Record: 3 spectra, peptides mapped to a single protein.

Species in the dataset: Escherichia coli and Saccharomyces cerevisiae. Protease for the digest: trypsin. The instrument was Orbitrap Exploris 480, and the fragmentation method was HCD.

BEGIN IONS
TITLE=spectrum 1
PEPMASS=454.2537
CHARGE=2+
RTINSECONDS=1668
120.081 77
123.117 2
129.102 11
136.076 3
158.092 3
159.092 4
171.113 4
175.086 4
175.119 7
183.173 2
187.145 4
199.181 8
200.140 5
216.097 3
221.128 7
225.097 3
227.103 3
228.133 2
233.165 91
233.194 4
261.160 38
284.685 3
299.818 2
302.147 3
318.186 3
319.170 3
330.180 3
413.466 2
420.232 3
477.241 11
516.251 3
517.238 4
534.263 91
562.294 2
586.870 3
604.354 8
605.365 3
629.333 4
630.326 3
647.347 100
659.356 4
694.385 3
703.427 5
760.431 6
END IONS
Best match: FLIGGTSGR, probability 99%
Assigned peaks: 647.347 [y7], 534.263 [y6], 233.165 [a2], 120.081 [imm. F], 261.160 [b2], 477.241 [y5], 175.119 [y1], 760.431 [y8], 171.113 [internal-IG], 629.333 [y7-H2O], 517.238 [y6-NH3], 516.251 [y6-H2O], 158.092 [y1-NH3], 216.097 [internal-GGT], 630.326 [y7-NH3], 319.170 [y3], 302.147 [y3-NH3], 228.133 [internal-IGG]

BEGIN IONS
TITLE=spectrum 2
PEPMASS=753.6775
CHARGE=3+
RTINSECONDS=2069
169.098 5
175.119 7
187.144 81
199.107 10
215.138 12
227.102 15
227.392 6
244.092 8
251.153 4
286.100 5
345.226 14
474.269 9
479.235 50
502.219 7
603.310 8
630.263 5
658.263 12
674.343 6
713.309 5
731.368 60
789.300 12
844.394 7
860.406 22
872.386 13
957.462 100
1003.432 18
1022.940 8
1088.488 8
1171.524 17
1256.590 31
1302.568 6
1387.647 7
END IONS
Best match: TLNENYHMPAMPEGAEEGIR, probability 99%
Assigned peaks: 957.462 [y9], 187.144 [a2], 731.368 [y7], 479.235 [y9++], 1256.590 [y12], 860.406 [y8], 1003.432 [b8], 1171.524 [b10], 227.102 [internal-PE], 345.226 [y3], 872.386 [b7], 215.138 [b2], 199.107 [internal-PE-CO], 474.269 [y4], 603.310 [y5], 1022.940 [y18++], 1088.488 [y10], 244.092 [internal-NE], 502.219 [b8++], 1387.647 [y13], 844.394 [y15++], 175.119 [y1], 1302.568 [b11], 674.343 [y6], 169.098 [internal-PA]

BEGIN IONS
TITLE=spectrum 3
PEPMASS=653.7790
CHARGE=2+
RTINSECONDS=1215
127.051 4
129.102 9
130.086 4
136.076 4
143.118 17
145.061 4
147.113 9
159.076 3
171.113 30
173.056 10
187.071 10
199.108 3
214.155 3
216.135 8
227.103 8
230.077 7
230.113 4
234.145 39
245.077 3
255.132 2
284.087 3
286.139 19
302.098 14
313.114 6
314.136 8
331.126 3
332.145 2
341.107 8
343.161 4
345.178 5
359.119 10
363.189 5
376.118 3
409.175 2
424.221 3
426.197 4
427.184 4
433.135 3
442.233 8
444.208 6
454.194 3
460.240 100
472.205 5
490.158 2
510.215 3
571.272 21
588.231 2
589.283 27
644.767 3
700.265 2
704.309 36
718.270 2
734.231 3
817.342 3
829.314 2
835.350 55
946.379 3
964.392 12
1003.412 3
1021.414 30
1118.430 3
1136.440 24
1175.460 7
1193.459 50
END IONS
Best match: LGDGEMDEPESK, probability 99%
Assigned peaks: 460.240 [y4], 835.350 [y7], 1193.459 [y11], 234.145 [y2], 704.309 [y6], 1021.414 [y9], 171.113 [b2], 589.283 [y5], 1136.440 [y10], 571.272 [y5-H2O], 286.139 [b3], 143.118 [a2], 302.098 [internal-DGE], 964.392 [y8], 187.071 [internal-GE], 173.056 [internal-GD], 359.119 [internal-GDGE], 129.102 [y1-H2O], 147.113 [y1], 227.103 [internal-EP], 442.233 [y4-H2O], 216.135 [y2-H2O], 314.136 [internal-PES], 230.077 [internal-GDG], 1175.460 [y11-H2O], 444.208 [a5], 363.189 [y3], 472.205 [b5], 345.178 [y3-H2O], 130.086 [y1-NH3], 145.061 [internal-GD-CO], 343.161 [b4], 376.118 [internal-EMD], 245.077 [internal-DE], 454.194 [b5-H2O], 284.087 [internal-DGE-H2O], 199.108 [internal-EP-CO], 946.379 [y8-H2O], 1118.430 [y10-H2O], 433.135 [internal-DGEM], 817.342 [y7-H2O], 1003.412 [y9-H2O], 644.767 [p-H2O++], 159.076 [internal-GE-CO], 700.265 [b7-H2O], 588.231 [y11-H2O++], 718.270 [b7], 409.175 [y7-H2O++]

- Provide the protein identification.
  Pyruvate dehydrogenase E1 component (aceE, P0AFG9, Escherichia coli).

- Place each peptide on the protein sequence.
  LGDGEMDEPESK (229-240), FLIGGTSGR (623-631), TLNENYHMPAMPEGAEEGIR (692-711).

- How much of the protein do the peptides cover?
  covered=41; length=887 residues; coverage=5%